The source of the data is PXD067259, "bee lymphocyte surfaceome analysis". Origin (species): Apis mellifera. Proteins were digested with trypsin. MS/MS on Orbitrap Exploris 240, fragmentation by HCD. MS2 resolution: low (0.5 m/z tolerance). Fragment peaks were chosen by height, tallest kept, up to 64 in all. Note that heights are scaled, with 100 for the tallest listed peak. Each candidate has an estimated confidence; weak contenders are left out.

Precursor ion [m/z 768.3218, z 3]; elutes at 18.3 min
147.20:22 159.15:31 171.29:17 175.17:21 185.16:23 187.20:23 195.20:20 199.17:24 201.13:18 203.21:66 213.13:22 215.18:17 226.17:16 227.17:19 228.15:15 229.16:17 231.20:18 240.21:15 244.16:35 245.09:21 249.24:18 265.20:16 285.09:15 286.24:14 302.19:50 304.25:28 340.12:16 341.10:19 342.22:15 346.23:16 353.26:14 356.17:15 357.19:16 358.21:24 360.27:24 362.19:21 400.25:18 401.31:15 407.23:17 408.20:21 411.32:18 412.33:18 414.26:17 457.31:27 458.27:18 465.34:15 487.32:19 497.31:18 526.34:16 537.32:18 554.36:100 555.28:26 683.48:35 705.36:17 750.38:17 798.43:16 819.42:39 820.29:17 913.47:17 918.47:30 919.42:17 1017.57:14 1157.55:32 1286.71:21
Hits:
1. GHYESMNVVEEDDDEPGPQR [very strong]
Precursor mass error: -0.4 ppm
Taxon: Apis mellifera
Precursor neutral mass: 2301.944 Da
Cleavage: one end was not made by the enzyme
Order not shown by the fragments: G1-H2, S5-M6, E11-D12, P18-Q19
Matched peaks:
- 175.17: y1
- 195.20: b2
- 229.16: y4²⁺
- 244.16: b4²⁺
- 353.26: b6²⁺
- 358.21: b3
- 400.25: y3
- 457.31: y4
- 487.32: b4
- 537.32: y5-NH3
- 554.36: y5
- 555.28: y5+i
- 683.48: y6
- 705.36: b6
- 798.43: y7
- 819.42: b7
- 820.29: b7+i
- 913.47: y8
- 918.47: b8
- 919.42: b8+i
- 1017.57: b9
- 1157.55: y10
- 1286.71: y11